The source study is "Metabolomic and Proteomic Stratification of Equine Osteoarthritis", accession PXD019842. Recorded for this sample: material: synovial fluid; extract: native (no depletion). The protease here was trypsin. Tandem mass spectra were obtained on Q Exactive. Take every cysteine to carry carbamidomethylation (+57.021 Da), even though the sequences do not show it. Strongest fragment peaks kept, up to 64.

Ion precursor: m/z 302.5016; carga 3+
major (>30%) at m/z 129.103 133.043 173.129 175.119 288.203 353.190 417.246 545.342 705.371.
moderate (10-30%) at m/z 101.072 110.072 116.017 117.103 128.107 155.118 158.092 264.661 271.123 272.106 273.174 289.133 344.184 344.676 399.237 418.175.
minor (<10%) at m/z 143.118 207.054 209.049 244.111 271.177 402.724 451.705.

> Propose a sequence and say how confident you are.
TVCKEIR
Conf.: confident, 99%

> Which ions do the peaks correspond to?
175.119: y1; 288.203: y2; 417.246: y3; 545.342: y4; 273.174: y4++; 705.371: y5; 353.190: y5++; 402.724: y6++; 158.092: y1-NH3; 271.177: y2-NH3; 399.237: y3-H2O; 264.661: y4-NH3++; 344.184: y5-H2O++; 344.676: y5-NH3++; 173.129: a2; 289.133: internal CK; 418.175: internal CKE; 133.043: Imm-C(cam)

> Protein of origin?
Clusterin (CLU, Q29482), residues 283 to 289.